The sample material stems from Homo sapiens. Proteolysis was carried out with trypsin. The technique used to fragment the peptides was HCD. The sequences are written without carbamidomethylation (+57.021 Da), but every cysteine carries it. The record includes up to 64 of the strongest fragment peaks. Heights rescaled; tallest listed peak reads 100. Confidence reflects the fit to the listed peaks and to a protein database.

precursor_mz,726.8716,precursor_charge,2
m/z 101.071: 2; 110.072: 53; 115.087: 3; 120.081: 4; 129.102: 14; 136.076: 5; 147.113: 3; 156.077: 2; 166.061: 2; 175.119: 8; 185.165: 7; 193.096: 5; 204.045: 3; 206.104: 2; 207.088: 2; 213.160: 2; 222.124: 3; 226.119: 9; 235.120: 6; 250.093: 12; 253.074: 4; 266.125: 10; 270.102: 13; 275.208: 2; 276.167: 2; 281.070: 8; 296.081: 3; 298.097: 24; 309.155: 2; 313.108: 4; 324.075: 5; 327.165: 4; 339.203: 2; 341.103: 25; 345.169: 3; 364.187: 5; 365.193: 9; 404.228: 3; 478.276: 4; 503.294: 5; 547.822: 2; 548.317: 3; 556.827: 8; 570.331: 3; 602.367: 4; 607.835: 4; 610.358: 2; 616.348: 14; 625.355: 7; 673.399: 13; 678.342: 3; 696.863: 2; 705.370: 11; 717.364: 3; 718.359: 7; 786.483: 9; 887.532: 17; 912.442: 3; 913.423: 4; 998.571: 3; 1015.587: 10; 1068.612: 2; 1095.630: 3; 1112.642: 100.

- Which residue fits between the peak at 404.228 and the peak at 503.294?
  Gap of 99.066 observed, consistent with residue mass 99.068 for valine (V).

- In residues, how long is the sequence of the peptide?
  12 residues in total.

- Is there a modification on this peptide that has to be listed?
  Yes, the peptide has carbamylation on the N-terminus.

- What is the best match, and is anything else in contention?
  (carb)-CHPQTIAVVQTR (confidence 99%)

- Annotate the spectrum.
  175.119 (y1), 276.167 (y2), 404.228 (y3), 503.294 (y4), 602.367 (y5), 673.399 (y6), 786.483 (y7), 887.532 (y8), 1015.587 (y9), 1112.642 (y10), 556.827 (y10^2), 625.355 (y11^2), 204.045 (b1), 341.103 (b2), 998.571 (y9-17), 547.822 (y10-18^2), 548.317 (y10-17^2), 616.348 (y11-18^2), 313.108 (a2), 718.359 (parent-17^2), 226.119 (int PQ), 235.120 (int HP), 309.155 (int PQT-18), 327.165 (int PQT), 610.358 (int PQTIAV), 101.071 (Imm-Q), 110.072 (Imm-H)